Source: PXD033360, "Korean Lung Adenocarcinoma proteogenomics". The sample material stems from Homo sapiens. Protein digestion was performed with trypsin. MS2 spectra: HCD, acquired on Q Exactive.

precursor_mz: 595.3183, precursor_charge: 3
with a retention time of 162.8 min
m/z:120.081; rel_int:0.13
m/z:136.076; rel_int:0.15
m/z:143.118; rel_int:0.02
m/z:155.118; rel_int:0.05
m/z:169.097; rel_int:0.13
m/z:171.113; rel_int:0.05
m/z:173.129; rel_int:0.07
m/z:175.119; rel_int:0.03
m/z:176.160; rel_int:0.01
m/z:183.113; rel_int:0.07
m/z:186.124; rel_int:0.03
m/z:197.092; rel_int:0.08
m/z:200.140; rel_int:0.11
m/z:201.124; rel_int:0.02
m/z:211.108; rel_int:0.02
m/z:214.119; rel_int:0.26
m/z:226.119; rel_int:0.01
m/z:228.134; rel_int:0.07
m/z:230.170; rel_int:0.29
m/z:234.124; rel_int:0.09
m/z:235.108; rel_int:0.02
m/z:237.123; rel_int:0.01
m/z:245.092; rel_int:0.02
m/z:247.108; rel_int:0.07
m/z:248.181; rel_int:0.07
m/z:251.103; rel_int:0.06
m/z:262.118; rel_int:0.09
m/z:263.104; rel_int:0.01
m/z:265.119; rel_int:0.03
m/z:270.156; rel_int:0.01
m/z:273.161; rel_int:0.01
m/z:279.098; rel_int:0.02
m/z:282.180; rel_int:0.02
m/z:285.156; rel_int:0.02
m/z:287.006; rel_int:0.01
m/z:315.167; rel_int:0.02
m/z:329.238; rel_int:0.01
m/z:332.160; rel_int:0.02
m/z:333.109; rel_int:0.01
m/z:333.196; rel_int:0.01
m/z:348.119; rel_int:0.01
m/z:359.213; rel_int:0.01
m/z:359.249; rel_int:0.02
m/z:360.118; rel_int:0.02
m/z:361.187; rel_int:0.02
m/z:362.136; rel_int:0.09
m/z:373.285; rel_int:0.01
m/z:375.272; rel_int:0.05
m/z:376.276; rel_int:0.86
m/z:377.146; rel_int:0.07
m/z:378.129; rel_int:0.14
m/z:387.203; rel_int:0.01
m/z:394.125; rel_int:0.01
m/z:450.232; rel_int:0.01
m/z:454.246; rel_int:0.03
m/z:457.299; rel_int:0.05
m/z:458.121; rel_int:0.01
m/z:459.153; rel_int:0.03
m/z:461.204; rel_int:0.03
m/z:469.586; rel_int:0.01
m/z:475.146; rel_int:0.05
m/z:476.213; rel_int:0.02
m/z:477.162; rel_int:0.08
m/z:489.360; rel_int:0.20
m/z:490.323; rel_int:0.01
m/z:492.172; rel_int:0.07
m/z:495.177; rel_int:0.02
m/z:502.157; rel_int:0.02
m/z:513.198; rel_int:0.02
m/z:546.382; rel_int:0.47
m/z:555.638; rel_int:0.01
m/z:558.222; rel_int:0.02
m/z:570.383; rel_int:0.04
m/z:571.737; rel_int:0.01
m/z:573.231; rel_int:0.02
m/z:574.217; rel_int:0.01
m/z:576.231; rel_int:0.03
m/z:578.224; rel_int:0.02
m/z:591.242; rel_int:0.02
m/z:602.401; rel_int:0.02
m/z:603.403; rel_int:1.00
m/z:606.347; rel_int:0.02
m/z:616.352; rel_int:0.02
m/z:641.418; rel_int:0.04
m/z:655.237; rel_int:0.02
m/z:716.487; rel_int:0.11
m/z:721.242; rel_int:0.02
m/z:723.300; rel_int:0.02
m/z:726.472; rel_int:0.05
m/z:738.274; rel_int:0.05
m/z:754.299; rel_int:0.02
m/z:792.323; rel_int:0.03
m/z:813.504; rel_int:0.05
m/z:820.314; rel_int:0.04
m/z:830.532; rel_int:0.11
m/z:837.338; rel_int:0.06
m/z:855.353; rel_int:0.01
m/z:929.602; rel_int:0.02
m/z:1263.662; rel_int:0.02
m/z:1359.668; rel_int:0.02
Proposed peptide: VNFDDYTVNLGGLK(tmt)
Conf.: 99%
Alternative assignments: -
PTMs: a TMT 6/10/11-plex tag on K14
Calculated monoisotopic mass: 1782.9355 Da
Precursor mass error: -1.4 ppm
Explained intensity: 77%
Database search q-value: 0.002
Fragment ions: y_4 (603.403), y_1 (376.276), y_3 (546.382), whole tag (230.170), b_2 (214.119), y_2 (489.360), imm(Y) (136.076), int. FDD (378.129), imm(F) (120.081), y_5 (716.487), y_6 (830.532), int. NL-CO (200.140), int. NF-CO (234.124), int. NF (262.118), b_2-NH3 (197.092), int. YT-H2O (247.108), int. NL (228.134), int. TV-CO (173.129), int. NFD (377.146), int. TV-H2O (183.113), int. NFDD (492.172), b_7-H2O (837.338), int. DY-CO (251.103), y_6-NH3 (813.504), int. LG (171.113), int. YT (265.119), a_2 (186.124), int. TV (201.124), b_5 (591.242), int. FD-CO (235.108), int. LG-CO (143.118), int. NLG (285.156), int. TVN (315.167), b_6 (754.299), int. DY (279.098), b_5-H2O (573.231), y_1-NH3 (359.249), y_7 (929.602), b_4 (476.213), b_3 (361.187), b_5-NH3 (574.217), int. DDY (394.125), b_7 (855.353), int. FD (263.104), a_3 (333.196), int. YT-CO (237.123)